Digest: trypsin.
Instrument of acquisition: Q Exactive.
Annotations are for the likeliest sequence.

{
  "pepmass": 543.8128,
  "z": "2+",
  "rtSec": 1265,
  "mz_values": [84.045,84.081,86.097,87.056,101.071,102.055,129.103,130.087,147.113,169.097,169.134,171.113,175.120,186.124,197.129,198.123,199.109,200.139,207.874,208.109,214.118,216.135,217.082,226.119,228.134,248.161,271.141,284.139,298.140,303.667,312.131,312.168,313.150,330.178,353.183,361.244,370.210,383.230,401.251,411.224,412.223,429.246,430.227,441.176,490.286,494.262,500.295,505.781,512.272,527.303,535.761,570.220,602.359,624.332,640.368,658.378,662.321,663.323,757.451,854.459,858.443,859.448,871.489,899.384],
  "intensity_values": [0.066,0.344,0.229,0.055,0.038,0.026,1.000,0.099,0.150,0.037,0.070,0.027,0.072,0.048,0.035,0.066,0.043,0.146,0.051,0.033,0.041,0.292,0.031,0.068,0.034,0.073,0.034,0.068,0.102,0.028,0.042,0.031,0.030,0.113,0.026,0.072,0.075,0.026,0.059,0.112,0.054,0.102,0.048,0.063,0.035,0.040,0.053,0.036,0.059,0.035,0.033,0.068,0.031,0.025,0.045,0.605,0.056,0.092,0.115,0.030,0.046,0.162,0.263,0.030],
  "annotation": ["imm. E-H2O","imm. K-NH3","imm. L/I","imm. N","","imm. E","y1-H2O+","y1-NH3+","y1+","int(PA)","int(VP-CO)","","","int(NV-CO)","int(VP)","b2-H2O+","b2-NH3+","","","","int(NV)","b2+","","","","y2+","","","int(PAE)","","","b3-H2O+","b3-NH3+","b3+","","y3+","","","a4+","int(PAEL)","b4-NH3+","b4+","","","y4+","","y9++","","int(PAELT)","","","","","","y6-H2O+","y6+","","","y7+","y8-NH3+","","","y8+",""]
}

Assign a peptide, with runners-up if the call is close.
SKNVPAELTK - 99%

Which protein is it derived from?
Sulfate transporter subunit (C5615_31715, A0A2S8IAU1, Burkholderia cepacia), residues 298 to 307; number of other genes with the same peptide: 15.

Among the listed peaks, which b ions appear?
b2, b3 and b4.

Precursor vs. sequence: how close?
Calculated m/z 543.8113 implies an error of +2.7 ppm.